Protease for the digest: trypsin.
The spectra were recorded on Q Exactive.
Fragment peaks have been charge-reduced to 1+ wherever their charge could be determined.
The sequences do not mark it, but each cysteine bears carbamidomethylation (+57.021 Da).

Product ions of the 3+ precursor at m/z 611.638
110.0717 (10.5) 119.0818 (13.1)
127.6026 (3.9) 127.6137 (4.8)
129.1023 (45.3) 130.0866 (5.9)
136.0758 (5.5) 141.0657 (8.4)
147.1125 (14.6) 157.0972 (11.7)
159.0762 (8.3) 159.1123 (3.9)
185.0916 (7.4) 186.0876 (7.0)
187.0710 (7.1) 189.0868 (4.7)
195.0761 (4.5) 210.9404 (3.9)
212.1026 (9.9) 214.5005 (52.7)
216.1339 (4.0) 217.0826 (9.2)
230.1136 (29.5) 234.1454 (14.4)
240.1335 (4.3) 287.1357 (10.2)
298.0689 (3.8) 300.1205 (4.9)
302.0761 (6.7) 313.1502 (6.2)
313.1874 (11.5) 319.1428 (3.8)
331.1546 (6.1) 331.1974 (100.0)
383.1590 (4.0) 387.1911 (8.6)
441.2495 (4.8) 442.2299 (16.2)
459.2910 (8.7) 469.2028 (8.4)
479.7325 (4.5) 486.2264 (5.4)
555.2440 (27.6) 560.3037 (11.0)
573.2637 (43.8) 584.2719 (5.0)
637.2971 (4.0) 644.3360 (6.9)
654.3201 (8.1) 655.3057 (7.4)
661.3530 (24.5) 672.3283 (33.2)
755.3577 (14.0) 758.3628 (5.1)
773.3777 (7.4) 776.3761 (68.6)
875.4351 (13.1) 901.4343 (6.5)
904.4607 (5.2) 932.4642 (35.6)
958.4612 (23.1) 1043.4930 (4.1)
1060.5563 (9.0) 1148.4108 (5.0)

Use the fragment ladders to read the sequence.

Taking the precursor at m/z 611.638 with its charge of 3+, we get a neutral mass of 1831.892 Da.

y series, C-terminal residue first, counted from water plus a proton (19.018):
y1 147.1125: +128.0947 = K
y2 234.1454: +87.0329 = S
y3 331.1974: +97.0520 = P
y5 560.3037: +229.1063 = tentatively Q + T, order unknown
y6 661.3530: +101.0493 = T
y7 776.3761: +115.0231 = D
y8 875.4351: +99.0590 = V
y9 932.4642: +57.0291 = G
Remainder from the last y ion to MH+: 900.44 = a gap, left open

Series: b; read from: N-terminus; start: a proton (1.007):
b(n) 486.2264: +485.2191 = a gap, left open
b(n) 573.2637: +87.0373 = S
b(n) 672.3283: +99.0646 = V
b(n) 773.3777: +101.0494 = T
b(n) 901.4343: +128.0566 = Q
b(n) 958.4612: +57.0269 = G

These steps get as far as [485.2191 Da]SVTQGVDT[229.1063 Da]PSK, leaving the gaps open.

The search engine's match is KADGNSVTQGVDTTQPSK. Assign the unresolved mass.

485.2191: KADGN, 485.223 by calculation
229.1063: TQ, 229.106 by calculation
Calculated mass 1831.891 Da; observed 1831.892 Da.

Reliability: high, 99%
Fragment annotation:
  129.1023 y1-18
  130.0866 y1-17
  147.1125 y1
  157.0972 y3-18^2
  159.0762 AD-28 internal
  185.0916 PS internal
  186.0876 QG internal
  187.0710 AD internal
  189.0868 DT-28 internal
  212.1026 TQ-18 internal
  216.1339 y2-18
  217.0826 DT internal
  230.1136 TQ internal
  234.1454 y2
  287.1357 b6^2
  313.1502 QPS internal
  313.1874 y3-18
  331.1974 y3
  387.1911 b8^2
  441.2495 y4-18
  442.2299 y4-17
  469.2028 b5-17
  479.7325 b10^2
  486.2264 b5
  555.2440 b6-18
  560.3037 y5
  573.2637 b6
  637.2971 b13^2
  644.3360 y6-17
  654.3201 b7-18
  655.3057 b7-17
  661.3530 y6
  672.3283 b7
  755.3577 b8-18
  758.3628 y7-18
  773.3777 b8
  776.3761 y7
  875.4351 y8
  901.4343 b9
  932.4642 y9
  958.4612 b10
  1043.4930 y10-17